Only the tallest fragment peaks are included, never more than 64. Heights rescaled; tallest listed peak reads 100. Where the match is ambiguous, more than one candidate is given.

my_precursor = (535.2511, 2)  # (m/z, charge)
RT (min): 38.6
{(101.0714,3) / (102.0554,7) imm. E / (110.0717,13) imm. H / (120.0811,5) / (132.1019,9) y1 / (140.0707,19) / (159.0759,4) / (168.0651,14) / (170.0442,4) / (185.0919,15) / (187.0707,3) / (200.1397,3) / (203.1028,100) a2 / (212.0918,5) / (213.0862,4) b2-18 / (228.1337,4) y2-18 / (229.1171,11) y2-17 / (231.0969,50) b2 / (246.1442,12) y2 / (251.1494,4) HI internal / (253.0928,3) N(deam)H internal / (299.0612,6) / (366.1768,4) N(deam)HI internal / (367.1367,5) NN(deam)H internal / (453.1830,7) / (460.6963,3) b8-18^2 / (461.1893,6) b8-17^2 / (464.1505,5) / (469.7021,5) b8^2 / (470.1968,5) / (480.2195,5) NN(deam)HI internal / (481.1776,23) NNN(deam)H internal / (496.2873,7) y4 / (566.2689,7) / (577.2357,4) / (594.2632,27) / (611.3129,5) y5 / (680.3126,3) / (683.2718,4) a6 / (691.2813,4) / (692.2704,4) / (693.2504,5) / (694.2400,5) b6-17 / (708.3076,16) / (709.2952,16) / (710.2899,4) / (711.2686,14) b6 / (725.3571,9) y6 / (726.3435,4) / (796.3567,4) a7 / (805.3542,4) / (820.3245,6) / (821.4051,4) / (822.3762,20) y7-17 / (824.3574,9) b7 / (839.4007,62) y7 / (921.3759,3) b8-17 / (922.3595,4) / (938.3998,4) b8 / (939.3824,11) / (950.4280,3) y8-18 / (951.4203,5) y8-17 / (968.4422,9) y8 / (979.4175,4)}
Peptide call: TENNN(deam)HINL
Match confidence: moderate, 65%
Lower-ranked matches: TENNDHINL (very weak, 30%)
The evidence is split between these peptides.

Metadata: Organism of origin: Homo sapiens. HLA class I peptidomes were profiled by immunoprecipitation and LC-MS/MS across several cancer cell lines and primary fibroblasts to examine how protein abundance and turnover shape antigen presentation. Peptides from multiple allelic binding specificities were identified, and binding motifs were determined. Conditions of this sample: strain: HCC1937; material: cells; extract: HLA class I bound peptides (immunoprecipitation); method: Q Exactive. Dissociation method: HCD.